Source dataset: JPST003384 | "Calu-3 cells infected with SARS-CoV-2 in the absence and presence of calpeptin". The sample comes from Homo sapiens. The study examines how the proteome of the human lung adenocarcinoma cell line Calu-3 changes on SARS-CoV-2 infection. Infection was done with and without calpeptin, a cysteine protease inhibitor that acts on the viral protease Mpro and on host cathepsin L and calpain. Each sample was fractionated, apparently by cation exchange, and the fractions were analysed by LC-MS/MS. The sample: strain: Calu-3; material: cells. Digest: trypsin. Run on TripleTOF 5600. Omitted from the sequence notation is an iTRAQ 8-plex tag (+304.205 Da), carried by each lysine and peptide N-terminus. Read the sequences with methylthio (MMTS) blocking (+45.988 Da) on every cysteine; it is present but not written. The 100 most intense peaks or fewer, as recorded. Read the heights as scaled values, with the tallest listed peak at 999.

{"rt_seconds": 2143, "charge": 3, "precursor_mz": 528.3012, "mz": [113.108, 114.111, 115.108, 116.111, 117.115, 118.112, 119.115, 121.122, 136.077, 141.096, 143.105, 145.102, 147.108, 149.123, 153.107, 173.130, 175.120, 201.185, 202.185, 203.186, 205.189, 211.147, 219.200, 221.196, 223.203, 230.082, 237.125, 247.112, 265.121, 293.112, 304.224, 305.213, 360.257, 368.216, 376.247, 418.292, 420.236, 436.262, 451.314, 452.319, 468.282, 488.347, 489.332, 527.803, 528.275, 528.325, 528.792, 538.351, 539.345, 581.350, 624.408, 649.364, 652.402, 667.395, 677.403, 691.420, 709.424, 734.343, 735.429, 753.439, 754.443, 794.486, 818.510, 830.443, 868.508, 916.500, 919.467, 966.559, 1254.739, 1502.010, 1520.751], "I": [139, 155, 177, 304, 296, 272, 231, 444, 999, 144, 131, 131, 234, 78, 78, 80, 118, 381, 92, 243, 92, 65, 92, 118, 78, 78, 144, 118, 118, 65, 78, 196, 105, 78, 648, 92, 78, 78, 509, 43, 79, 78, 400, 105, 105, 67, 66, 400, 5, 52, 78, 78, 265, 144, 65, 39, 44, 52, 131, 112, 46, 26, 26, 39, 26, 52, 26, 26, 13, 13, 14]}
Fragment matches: 113.108 -> reporter ion | 114.111 -> reporter ion | 115.108 -> reporter ion | 116.111 -> reporter ion | 117.115 -> reporter ion | 118.112 -> reporter ion | 119.115 -> reporter ion | 121.122 -> reporter ion | 136.077 -> imm Y | 293.112 -> YE internal | 376.247 -> b1 | 451.314 -> y1 | 452.319 -> y1 13C | 489.332 -> b2 | 538.351 -> y2 | 624.408 -> a3 | 652.402 -> b3 | 667.395 -> y3 | 735.429 -> b4-H2O | 753.439 -> b4 | 754.443 -> b4 13C | 830.443 -> y4 | 916.500 -> b5
Putative peptide: ALYTYESK 99%
Mods: only the fixed ones | Elemental formula: C59[13C]14H115N15[15N]2O21 | Precursor error: -2.9 ppm | Explained intensity: 58% | Cleavages seen: 7 of 7 | Organism: Homo sapiens | Observed mass: 1581.882 Da | Residues the ladder does not order: none